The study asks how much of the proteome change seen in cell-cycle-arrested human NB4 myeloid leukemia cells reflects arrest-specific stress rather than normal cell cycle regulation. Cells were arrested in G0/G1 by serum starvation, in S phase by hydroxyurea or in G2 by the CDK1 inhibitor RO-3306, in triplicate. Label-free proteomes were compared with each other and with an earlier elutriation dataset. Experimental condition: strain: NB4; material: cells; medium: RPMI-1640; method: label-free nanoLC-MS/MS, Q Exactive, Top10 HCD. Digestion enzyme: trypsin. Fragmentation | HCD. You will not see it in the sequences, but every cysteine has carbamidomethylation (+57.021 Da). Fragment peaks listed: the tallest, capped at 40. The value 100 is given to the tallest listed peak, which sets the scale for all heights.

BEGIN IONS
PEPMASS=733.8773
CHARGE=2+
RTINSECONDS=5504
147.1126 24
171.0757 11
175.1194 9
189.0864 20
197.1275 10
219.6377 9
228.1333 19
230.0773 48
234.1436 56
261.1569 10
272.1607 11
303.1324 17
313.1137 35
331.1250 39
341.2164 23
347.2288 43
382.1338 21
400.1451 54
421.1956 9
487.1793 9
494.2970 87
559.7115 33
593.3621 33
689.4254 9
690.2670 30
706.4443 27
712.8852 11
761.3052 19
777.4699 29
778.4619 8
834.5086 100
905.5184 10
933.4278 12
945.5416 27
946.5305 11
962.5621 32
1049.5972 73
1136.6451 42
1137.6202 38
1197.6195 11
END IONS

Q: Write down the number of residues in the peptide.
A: Residues: 14.

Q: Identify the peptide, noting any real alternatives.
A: {"[+43.0058]-ADTSSQGALVFLSK": "confident, 99%"}

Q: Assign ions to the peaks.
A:
y8: 834.5086
y4: 494.2970
y10: 1049.5972
y2: 234.1436
b4-H2O: 400.1451
b2: 230.0773
y3: 347.2288
b3: 331.1250
b3-H2O: 313.1137
y5: 593.3621
y9: 962.5621
b7: 690.2670
y6: 706.4443
y9-NH3: 945.5416
y1: 147.1126
int GALV: 341.2164
int TS: 189.0864
b8: 761.3052
a3: 303.1324
int TS-H2O: 171.0757
int FL: 261.1569
b5-H2O: 487.1793
y6-NH3: 689.4254

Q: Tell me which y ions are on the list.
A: y1, y2, y3, y4, y5, y6, y8, y9 and y10.

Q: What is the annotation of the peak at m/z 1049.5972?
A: m/z 1049.5972, ion y10, the last 10 residues (SQGALVFLSK), charge 1+.

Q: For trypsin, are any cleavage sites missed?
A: The peptide contains none.

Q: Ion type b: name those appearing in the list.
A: b2, b3, b7 and b8.